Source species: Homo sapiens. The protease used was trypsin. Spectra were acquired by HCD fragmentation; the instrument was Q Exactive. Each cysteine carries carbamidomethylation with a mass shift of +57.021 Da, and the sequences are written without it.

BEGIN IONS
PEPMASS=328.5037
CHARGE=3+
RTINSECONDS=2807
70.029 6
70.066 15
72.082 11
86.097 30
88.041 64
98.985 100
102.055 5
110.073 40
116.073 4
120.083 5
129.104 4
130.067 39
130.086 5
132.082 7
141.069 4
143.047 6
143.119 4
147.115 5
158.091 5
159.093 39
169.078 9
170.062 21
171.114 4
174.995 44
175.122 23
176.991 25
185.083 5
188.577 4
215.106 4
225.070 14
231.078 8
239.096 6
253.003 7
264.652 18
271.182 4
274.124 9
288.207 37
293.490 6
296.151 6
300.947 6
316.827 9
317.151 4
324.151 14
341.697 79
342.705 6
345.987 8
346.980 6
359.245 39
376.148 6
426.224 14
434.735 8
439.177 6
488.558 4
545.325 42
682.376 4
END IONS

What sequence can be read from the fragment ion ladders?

The precursor has m/z 328.5037 and charge 3+, which gives a neutral mass of 982.489 Da.

y ions read from the C-terminal end; the starting point is water plus a proton (19.018):
y1 175.122: +156.104 = R
y2 288.207: +113.085 = L/I
y3 359.245: +71.038 = A
y4 545.325: +186.080 = W
y5 682.376: +137.051 = H
Delta mass, final y ion to intact peptide (MH+): 301.12 = possibly D + W (order not shown)

Reading, N- to C-terminus: {301.12}HWALR (unresolved stretches are given as masses). L is written for L/I.

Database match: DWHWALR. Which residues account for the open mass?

301.12: DW, 301.106 by calculation
Calculated mass 982.477 Da; observed 982.489 Da.

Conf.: 99%
Fragment ions: 86.097 = Imm-L/I, 88.041 = a1, 110.073 = Imm-H, 158.091 = y1-NH3, 159.093 = Imm-W, 175.122 = y1, 264.652 = y4-NH3++, 271.182 = y2-NH3, 274.124 = a2, 288.207 = y2, 296.151 = int(WH-CO), 324.151 = int(WH), 341.697 = y5++, 359.245 = y3, 426.224 = y6-NH3++, 434.735 = y6++, 439.177 = b3, 545.325 = y4, 682.376 = y5